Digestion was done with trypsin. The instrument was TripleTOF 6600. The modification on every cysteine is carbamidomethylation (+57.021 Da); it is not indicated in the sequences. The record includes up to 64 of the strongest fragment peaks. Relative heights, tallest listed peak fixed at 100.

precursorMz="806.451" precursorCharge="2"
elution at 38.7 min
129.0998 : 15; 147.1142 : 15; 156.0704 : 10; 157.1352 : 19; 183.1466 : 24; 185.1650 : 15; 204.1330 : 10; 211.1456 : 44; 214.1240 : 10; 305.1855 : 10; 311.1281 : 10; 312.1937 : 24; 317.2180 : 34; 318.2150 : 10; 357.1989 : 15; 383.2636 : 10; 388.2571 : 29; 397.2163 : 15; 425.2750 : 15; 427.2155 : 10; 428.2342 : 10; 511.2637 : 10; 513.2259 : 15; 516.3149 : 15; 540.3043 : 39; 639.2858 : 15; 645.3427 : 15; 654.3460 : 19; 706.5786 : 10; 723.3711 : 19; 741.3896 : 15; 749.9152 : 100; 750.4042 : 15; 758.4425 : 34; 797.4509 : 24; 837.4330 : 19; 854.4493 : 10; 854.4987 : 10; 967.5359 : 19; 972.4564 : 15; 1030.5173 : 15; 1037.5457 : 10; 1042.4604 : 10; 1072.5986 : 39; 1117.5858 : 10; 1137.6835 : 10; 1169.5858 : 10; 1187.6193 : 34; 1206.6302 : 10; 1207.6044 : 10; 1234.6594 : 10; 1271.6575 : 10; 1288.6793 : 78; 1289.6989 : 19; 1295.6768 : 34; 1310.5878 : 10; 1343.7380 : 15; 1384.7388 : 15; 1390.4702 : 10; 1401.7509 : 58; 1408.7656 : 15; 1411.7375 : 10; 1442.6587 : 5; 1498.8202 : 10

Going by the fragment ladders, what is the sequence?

The precursor ion (m/z 806.451, charge 2+) has a neutral mass of 1610.887 Da.

From the C-terminus, the y series, with water plus one proton (19.018) as its origin:
y1 147.1142: +128.0964 = K
y2 204.1330: +57.0188 = G
y3 317.2180: +113.0850 = L/I
y4 388.2571: +71.0391 = A
y5 516.3149: +128.0578 = Q
y7 758.4425: +242.1276 = tentatively E + L/I, or K + N, order unknown
y ion 1072.5986: +314.1561 = tentatively K + W, or Q + W, order unknown
y ion 1187.6193: +115.0207 = D
y ion 1288.6793: +101.0600 = T
y ion 1401.7509: +113.0716 = L/I
y ion 1498.8202: +97.0693 = P
MH+ exceeds the last y ion by 113.07, corresponding to L/I

Reading the b ions from the N-terminus, with a proton (1.007) as the start:
b2 211.1456: +210.1383 = tentatively L/I + P, order unknown
b4 425.2750: +214.1294 = tentatively L/I + T, order unknown
b5 540.3043: +115.0293 = D
b6 654.3460: +114.0417 = N
b7 741.3896: +87.0436 = S
b ion 1295.6768: +554.2872 = residues left unassigned
b ion 1408.7656: +113.0888 = L/I
From the final b ion to the whole peptide (MH+ minus water): 185.12 = tentatively G + K, order unknown

Across the two ladders, b 741.3896 to the complement of y 758.4425: 113.07 = L/I

From these steps alone: LPLTDNSL<gap 242.1276>QALGK. Mass does not tell L from I, so L stands for either.

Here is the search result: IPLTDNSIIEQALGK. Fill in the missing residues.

242.1276: IE, 242.127 by calculation
Calculated mass 1610.888 Da; observed 1610.887 Da.

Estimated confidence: firm
Peak labels:
749.9152,y14^2+
1288.6793,y12
1401.7509,y13
211.1456,b2
1072.5986,y10
540.3043,b5
1187.6193,y11
317.2180,y3
758.4425,y7
1295.6768,b12
388.2571,y4
183.1466,a2
312.1937,internal-PLT
797.4509,parent-H2O^2+
654.3460,b6
723.3711,b7-H2O
837.4330,b8-NH3
967.5359,b9
741.3896,b7
147.1142,y1
425.2750,b4
516.3149,y5
1384.7388,y13-NH3
1408.7656,b13
854.4493,b8
204.1330,y2
427.2155,internal-PLTD
854.4987,y8-NH3
1206.6302,b11-H2O
1207.6044,b11-NH3
1271.6575,y12-NH3
1498.8202,y14